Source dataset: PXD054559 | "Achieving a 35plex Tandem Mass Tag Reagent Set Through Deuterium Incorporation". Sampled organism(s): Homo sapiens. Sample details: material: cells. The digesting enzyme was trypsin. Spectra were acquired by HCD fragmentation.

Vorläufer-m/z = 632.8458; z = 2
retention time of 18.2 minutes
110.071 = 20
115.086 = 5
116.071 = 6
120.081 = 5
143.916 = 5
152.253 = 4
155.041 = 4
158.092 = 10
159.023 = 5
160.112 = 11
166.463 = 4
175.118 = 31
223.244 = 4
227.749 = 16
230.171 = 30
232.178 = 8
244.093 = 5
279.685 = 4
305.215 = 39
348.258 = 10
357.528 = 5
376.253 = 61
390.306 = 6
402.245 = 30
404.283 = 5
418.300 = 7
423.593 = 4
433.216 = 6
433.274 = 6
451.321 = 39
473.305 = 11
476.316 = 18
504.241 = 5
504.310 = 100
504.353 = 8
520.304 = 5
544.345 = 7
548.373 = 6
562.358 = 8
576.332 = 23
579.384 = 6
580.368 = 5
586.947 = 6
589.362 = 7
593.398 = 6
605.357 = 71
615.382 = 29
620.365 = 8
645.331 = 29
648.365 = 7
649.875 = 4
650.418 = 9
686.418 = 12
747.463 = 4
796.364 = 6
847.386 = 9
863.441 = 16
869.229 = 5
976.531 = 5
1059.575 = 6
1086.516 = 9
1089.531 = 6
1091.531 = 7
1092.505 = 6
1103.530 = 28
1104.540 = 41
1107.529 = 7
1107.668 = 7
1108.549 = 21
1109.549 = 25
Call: (tmtpro)-ISDQDLNR
Confidence: 90%
Modified residues: a TMTpro tag on the N-terminus
Molecular formula: C46[13C]7H90N14[15N]2O19
Theoretical neutral mass: 1263.6744 Da
Share of listed intensity explained: 19%
Neutral mass: 1263.677 Da
Residues whose order the peaks leave open: S2-D3, Q4-D5
Fragment ions:
| m/z | ion |
|---|---|
| 305.215 | cleaved tag |
| 175.118 | y1 |
| 402.245 | y3 |
| 645.331 | y5 |
| 863.441 | b5 |
| 158.092 | y1-17 |
| 847.386 | y7 |
| 620.365 | b3 |
| 418.300 | b1 |
| 390.306 | a1 |
| 976.531 | b6 |